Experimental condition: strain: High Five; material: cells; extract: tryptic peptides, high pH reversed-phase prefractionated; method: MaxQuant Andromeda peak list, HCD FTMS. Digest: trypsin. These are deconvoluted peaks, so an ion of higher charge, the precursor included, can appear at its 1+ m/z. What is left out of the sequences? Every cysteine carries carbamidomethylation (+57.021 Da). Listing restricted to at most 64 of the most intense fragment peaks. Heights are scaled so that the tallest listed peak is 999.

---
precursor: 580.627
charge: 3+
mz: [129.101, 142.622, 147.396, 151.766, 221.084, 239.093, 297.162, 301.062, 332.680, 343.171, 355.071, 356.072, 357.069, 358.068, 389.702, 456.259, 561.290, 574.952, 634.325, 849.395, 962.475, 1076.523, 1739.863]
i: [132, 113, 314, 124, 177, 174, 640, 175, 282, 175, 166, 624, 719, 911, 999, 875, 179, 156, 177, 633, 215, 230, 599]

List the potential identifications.
RN(+0.98)AIHANLTEEQSQK
Confidence: 95%

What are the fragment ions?
b7²⁺ (389.702), b4 (456.259), b5²⁺ (297.162), y7 (849.395), precursor (1739.863), b6²⁺ (332.680), y9 (1076.523), y8 (962.475), b10²⁺ (561.290), b3 (343.171), precursor-NH3³⁺ (574.952), y1-H2O (129.101)

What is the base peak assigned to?
m/z: 389.702 | Ion: b7²⁺ | Description: the first 7 residues (RNAIHAN), charge 2+